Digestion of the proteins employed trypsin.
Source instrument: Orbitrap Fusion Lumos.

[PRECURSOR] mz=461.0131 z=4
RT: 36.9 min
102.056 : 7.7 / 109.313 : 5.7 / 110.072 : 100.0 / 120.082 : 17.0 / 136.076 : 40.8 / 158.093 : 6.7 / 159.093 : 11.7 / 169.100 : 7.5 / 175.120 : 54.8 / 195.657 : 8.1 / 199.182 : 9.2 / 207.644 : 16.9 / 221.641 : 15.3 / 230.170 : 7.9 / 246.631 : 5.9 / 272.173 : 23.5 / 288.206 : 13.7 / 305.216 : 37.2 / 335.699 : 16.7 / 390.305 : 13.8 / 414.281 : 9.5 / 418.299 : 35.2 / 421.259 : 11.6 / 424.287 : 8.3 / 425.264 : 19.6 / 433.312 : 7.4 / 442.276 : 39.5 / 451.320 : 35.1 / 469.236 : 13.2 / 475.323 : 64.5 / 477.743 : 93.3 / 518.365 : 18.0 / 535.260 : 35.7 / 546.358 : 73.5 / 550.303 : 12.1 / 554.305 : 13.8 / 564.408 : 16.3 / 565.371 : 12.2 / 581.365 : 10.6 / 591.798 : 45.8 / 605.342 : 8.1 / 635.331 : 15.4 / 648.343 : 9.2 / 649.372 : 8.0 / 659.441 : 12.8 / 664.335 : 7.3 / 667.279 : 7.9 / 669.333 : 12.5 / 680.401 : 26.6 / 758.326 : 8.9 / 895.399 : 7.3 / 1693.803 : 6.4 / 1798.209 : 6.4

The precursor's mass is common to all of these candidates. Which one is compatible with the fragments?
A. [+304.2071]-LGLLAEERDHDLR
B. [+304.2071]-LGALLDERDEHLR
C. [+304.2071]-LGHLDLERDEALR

Select B ([+304.2071]-LGALLDERDEHLR).

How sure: near certain, 99%
Identified fragments: 102.06 = E immonium; 110.07 = H immonium; 158.09 = y1-NH3; 175.12 = y1; 288.21 = y2; 305.22 = intact tag; 390.31 = a1; 418.30 = b1; 425.26 = y3; 469.24 = y7-NH3^2; 475.32 = b2; 477.74 = y7^2; 518.37 = a3; 535.26 = y8^2; 546.36 = b3; 554.31 = y4; 591.80 = y9^2; 648.34 = y10^2; 659.44 = b4; 669.33 = y5